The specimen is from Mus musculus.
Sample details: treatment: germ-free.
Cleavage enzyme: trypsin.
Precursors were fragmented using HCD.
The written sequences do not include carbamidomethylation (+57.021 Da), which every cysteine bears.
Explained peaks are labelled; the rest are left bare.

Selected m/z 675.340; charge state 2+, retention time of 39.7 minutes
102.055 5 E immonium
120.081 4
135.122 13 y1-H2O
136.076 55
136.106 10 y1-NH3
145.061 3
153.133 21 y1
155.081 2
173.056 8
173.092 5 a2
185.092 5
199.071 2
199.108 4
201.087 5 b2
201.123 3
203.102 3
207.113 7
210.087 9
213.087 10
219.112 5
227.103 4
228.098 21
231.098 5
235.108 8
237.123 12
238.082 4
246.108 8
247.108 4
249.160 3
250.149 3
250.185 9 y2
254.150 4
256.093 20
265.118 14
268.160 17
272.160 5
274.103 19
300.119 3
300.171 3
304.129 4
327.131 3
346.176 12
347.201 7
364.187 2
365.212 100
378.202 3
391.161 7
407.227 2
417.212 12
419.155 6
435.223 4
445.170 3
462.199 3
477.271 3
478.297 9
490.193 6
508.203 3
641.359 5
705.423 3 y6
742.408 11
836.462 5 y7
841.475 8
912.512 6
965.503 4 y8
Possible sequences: {"AESPEMEVNLPK[Label:13C(6)]": "80%", "other": "20%"}